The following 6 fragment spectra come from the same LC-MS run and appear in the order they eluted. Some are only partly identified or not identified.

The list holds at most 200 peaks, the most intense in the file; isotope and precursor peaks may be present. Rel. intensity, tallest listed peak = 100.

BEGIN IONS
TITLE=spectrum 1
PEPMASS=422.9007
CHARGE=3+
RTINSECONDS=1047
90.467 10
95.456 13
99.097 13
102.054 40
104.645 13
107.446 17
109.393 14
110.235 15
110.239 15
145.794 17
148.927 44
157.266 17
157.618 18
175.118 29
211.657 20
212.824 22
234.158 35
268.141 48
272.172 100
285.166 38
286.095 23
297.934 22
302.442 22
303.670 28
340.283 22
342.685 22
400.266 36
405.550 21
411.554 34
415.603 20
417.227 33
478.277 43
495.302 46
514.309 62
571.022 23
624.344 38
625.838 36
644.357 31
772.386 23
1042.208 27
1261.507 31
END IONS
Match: QRPIEENKPR
Conf.: 99%
Precursor neutral mass: 1265.680 Da
Explained peaks:
ion	m/z
y1+	175.118
y2+	272.172
y3+	400.266
y4+	514.309
y6+	772.386
b2+	285.166
b4+	495.302
b5+	624.344
b2-NH3+	268.141
b4-NH3+	478.277
b5-H2O++	303.670
p-NH3+++	417.227
E immonium	102.054

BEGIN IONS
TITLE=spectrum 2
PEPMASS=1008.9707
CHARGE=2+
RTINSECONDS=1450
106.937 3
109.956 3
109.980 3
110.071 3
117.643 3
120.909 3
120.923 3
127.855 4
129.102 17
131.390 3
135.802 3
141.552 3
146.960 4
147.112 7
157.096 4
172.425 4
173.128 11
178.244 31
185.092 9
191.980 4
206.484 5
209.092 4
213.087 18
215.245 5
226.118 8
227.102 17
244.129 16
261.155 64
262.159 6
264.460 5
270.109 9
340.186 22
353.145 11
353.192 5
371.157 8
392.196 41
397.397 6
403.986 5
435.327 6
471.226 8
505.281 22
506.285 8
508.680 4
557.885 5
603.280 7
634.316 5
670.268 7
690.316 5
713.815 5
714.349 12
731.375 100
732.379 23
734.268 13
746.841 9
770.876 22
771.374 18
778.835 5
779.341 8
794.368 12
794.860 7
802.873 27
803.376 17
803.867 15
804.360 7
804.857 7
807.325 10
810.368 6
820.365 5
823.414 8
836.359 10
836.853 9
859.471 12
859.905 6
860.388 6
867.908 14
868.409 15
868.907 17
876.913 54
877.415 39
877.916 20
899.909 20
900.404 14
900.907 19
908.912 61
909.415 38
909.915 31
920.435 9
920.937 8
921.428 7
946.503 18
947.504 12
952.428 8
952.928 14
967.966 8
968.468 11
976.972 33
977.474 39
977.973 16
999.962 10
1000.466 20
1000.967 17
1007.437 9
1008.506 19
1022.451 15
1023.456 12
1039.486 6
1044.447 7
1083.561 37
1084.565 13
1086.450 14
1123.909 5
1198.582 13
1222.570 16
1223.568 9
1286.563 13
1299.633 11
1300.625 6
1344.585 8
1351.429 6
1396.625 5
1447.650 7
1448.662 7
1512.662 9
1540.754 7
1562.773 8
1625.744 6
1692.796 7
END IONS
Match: LSPDGTM(ox)TDHSKPELMNK
Conf.: 99%
Precursor neutral mass: 2015.927 Da
Explained peaks:
ion	m/z
y1+	147.112
y2+	261.155
y3+	392.196
y4+	505.281
y5+	634.316
y6+	731.375
y7+	859.471
y8+	946.503
y9+	1083.561
y10+	1198.582
y11+	1299.633
y14++	802.873
y15++	860.388
y16++	908.912
y17++	952.428
b12+	1286.563
b14+	1512.662
b15+	1625.744
y1-H2O+	129.102
y2-NH3+	244.129
y6-NH3+	714.349
y14-CH4SO++	770.876
y16-CH4SO++	876.913
y16-H2O++	899.909
y17-CH4SO++	920.435
b10-CH4SO+	1007.437
b12-CH4SO+	1222.570
b14-CH4SO+	1448.662
b16-CH4SO+	1692.796
a2+	173.128
p-CH4SO++	976.972
p-H2O++	999.962
p-NH3++	1000.466
internal SP-CO	157.096
internal SP	185.092
internal PE-H2O	209.092
internal PD	213.087
internal PE	227.102
internal PDG	270.109
internal PEL	340.186
internal HSK	353.192
internal PDGT	371.157
internal PELM	471.226
H immonium	110.071
y2+ isotope	262.159
y4+ isotope	506.285
y6+ isotope	732.379
y14-CH4SO++ isotope	771.374
y14++ isotope	803.376
y16-CH4SO++ isotope	877.415
y16-CH4SO++ 2nd isotope	877.916
y16-H2O++ isotope	900.404
y16-H2O++ 2nd isotope	900.907
y16++ isotope	909.415
y16++ 2nd isotope	909.915
y17-CH4SO++ isotope	920.937
y8+ isotope	947.504
y17++ isotope	952.928
p-CH4SO++ isotope	977.474
p-CH4SO++ 2nd isotope	977.973
p-NH3++ isotope	1000.967
y9+ isotope	1084.565
b12-CH4SO+ isotope	1223.568

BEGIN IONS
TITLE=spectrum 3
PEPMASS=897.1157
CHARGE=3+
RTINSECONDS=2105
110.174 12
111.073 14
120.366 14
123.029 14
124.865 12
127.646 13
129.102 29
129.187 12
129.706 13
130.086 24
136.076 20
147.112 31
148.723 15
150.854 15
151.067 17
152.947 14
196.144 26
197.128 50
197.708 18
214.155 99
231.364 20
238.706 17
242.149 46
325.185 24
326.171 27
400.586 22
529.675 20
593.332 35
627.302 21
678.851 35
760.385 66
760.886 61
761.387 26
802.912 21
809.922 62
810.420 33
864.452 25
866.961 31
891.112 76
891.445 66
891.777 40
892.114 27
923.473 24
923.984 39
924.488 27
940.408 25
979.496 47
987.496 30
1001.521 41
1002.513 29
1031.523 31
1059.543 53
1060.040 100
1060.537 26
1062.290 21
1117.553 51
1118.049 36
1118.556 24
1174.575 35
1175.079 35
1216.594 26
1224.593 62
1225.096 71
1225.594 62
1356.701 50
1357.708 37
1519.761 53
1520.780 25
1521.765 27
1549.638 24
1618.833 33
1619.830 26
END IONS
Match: QLTNDGSQNIVYGQAVHRDEFGIK
Conf.: 90%
Precursor neutral mass: 2688.325 Da
Explained peaks:
ion	m/z
y1+	147.112
y5+	593.332
y7+	864.452
y8+	1001.521
y12+	1356.701
y12++	678.851
y13+	1519.761
y13++	760.385
y14+	1618.833
y14++	809.922
y16++	923.473
y17++	987.496
y19++	1059.543
y22++	1224.593
b2+	242.149
y1-H2O+	129.102
y1-NH3+	130.086
b3-H2O+	325.185
b3-NH3+	326.171
b9-H2O+	940.408
a2+	214.155
p-H2O+++	891.112
Y immonium	136.076
y13++ isotope	760.886
y13++ 2nd isotope	761.387
y14++ isotope	810.420
p-H2O+++ isotope	891.445
p-H2O+++ 2nd isotope	891.777
p-H2O+++ 3rd isotope	892.114
y19++ isotope	1060.040
y19++ 2nd isotope	1060.537
y22++ isotope	1225.096
y22++ 2nd isotope	1225.594
y12+ isotope	1357.708
y14+ isotope	1619.830

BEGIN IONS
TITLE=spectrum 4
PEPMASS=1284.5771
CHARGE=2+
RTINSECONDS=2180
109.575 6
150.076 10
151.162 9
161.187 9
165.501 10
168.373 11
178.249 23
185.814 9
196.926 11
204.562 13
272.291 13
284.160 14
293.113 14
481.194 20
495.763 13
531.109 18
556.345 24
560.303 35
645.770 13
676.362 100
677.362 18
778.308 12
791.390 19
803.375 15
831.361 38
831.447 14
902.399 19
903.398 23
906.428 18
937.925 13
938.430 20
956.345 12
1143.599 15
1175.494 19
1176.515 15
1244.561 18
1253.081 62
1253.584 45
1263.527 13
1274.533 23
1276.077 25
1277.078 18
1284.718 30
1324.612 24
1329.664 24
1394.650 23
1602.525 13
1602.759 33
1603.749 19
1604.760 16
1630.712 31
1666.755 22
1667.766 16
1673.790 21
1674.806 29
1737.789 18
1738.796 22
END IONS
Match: ASYEVNHTGTDADVAVM(ox)DGTELTR
Conf.: 60%
Precursor neutral mass: 2567.140 Da
Explained peaks:
ion	m/z
y6+	676.362
y7+	791.390
y8+	938.430
y16+	1666.755
b8+	902.399
b11+	1175.494
y11-CH4SO+	1143.599
y13-CH4SO+	1329.664
y16-CH4SO+	1602.759
y6+ isotope	677.362
y16+ isotope	1667.766

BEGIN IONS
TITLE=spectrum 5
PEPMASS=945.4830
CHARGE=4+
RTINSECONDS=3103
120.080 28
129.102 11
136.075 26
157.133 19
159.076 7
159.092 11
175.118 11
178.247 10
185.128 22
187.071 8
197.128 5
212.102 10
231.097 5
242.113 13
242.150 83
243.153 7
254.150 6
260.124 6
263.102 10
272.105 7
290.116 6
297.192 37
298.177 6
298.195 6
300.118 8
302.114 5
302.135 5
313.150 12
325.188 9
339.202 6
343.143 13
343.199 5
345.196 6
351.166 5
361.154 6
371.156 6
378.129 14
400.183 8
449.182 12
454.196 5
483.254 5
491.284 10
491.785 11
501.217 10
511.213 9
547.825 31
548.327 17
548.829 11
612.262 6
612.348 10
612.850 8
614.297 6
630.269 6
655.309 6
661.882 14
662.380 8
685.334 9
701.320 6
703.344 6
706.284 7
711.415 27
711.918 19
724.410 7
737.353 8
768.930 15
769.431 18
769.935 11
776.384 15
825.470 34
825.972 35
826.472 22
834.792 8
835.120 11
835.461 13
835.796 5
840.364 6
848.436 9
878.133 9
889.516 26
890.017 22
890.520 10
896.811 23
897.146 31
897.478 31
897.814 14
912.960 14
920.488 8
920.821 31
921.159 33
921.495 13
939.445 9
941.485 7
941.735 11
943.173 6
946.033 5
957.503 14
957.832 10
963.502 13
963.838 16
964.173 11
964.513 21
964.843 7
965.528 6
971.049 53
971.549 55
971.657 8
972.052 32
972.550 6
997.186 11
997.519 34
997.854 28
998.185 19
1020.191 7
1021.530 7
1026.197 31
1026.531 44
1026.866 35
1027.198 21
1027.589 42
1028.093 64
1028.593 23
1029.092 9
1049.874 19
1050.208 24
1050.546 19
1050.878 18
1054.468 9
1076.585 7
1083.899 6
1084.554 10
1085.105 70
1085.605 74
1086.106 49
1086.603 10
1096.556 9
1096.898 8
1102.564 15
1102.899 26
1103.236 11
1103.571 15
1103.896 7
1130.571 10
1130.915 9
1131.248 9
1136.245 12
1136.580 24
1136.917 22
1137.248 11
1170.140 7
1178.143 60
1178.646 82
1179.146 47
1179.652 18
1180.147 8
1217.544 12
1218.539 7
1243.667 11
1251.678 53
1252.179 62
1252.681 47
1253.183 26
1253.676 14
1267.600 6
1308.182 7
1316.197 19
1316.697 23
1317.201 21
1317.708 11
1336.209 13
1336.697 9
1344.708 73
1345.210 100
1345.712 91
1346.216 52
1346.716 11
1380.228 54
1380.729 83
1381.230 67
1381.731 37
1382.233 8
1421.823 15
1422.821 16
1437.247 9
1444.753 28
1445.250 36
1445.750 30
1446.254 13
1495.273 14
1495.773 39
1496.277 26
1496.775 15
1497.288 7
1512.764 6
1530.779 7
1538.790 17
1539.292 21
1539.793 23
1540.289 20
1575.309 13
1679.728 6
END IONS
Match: LAGMTGTASTEAGEFWDIYKLDVVEIPTNRPIQR
Conf.: 99%
Precursor neutral mass: 3777.903 Da
Explained peaks:
ion	m/z
y1+	175.118
y8++	491.284
y9++	547.825
y10++	612.348
y11++	661.882
y12+	1421.823
y12++	711.415
y13++	768.930
y14++	825.470
y15++	889.516
y16++	971.049
y17++	1027.589
y18++	1085.105
y19++	1178.143
y20++	1251.678
y20+++	834.792
y21++	1316.197
y22++	1344.708
y22+++	896.811
y23++	1380.228
y23+++	920.488
y24++	1444.753
y24+++	963.502
y25++	1495.273
y25+++	997.186
y26++	1538.790
y26+++	1026.197
y27+++	1049.874
y29+++	1102.564
y30+++	1136.245
b2+	185.128
b3+	242.150
b8+	703.344
y18-NH3++	1076.585
b7-H2O+	614.297
b8-H2O+	685.334
a2+	157.133
internal TG	159.076
internal GE	187.071
internal TE	231.097
internal TGT-H2O	242.113
internal TGT	260.124
internal GMT-H2O	272.105
internal GMT	290.116
internal WD	302.114
internal TEA	302.135
internal PTN	313.150
internal PIQ	339.202
internal AGMT	361.154
internal FWD	449.182
F immonium	120.080
Y immonium	136.075
W immonium	159.092
b3+ isotope	243.153
y8++ isotope	491.785
y9++ isotope	548.327
y9++ 2nd isotope	548.829
y10++ isotope	612.850
y11++ isotope	662.380
y12++ isotope	711.918
y13++ isotope	769.431
y13++ 2nd isotope	769.935
y14++ isotope	825.972
y14++ 2nd isotope	826.472
y20+++ isotope	835.120
y20+++ 2nd isotope	835.461
y20+++ 3rd isotope	835.796
y15++ isotope	890.017
y15++ 2nd isotope	890.520
y22+++ isotope	897.146
y22+++ 2nd isotope	897.478
y22+++ 3rd isotope	897.814
y24+++ isotope	963.838
y24+++ 2nd isotope	964.173
y24+++ 3rd isotope	964.513
y16++ isotope	971.549
y16++ 2nd isotope	972.052
y16++ 3rd isotope	972.550
y25+++ isotope	997.519
y25+++ 2nd isotope	997.854
y25+++ 3rd isotope	998.185
y26+++ isotope	1026.531
y26+++ 2nd isotope	1026.866
y26+++ 3rd isotope	1027.198
y17++ isotope	1028.093
y17++ 2nd isotope	1028.593
y17++ 3rd isotope	1029.092
y27+++ isotope	1050.208
y27+++ 2nd isotope	1050.546
y27+++ 3rd isotope	1050.878
y18++ isotope	1085.605
y18++ 2nd isotope	1086.106
y18++ 3rd isotope	1086.603
y29+++ isotope	1102.899
y29+++ 2nd isotope	1103.236
y29+++ 3rd isotope	1103.571
y30+++ isotope	1136.580
y30+++ 2nd isotope	1136.917
y30+++ 3rd isotope	1137.248
y19++ isotope	1178.646
y19++ 2nd isotope	1179.146
y19++ 3rd isotope	1179.652
y20++ isotope	1252.179
y20++ 2nd isotope	1252.681
y20++ 3rd isotope	1253.183
y21++ isotope	1316.697
y21++ 2nd isotope	1317.201
y21++ 3rd isotope	1317.708
y22++ isotope	1345.210
y22++ 2nd isotope	1345.712
y22++ 3rd isotope	1346.216
y23++ isotope	1380.729
y23++ 2nd isotope	1381.230
y23++ 3rd isotope	1381.731
y12+ isotope	1422.821
y24++ isotope	1445.250
y24++ 2nd isotope	1445.750
y24++ 3rd isotope	1446.254
y25++ isotope	1495.773
y25++ 2nd isotope	1496.277
y25++ 3rd isotope	1496.775
y26++ isotope	1539.292
y26++ 2nd isotope	1539.793
y26++ 3rd isotope	1540.289

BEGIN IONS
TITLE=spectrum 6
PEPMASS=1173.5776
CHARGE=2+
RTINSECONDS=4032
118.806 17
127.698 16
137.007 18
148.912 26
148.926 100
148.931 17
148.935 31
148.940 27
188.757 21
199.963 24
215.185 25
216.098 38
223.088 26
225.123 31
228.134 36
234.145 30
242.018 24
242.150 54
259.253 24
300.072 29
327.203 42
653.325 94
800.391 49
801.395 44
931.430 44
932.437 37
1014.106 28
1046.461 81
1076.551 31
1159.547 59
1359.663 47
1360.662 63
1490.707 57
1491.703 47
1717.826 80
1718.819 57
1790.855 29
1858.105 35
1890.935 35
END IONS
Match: LQSQTAGGLMSLLDMFSGGAFSK
Conf.: 90%
Precursor neutral mass: 2345.141 Da
Explained peaks:
ion	m/z
y2+	234.145
y7+	653.325
y8+	800.391
y9+	931.430
y10+	1046.461
y11+	1159.547
y13+	1359.663
y14+	1490.707
y17+	1717.826
b2+	242.150
b2-NH3+	225.123
internal QS	216.098
internal GGL	228.134
y8+ isotope	801.395
y9+ isotope	932.437
y13+ isotope	1360.662
y14+ isotope	1491.703
y17+ isotope	1718.819

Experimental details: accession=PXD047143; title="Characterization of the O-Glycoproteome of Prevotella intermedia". Biological source: Prevotella intermedia ATCC 25611 = DSM 20706. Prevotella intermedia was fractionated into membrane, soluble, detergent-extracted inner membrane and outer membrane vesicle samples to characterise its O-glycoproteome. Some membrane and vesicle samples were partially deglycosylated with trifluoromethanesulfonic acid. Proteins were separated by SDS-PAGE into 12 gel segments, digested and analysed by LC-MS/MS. Recorded for this sample: strain: ATCC 25611. The peptides come from proteins digested with trypsin. Instrument used: Orbitrap Fusion Lumos.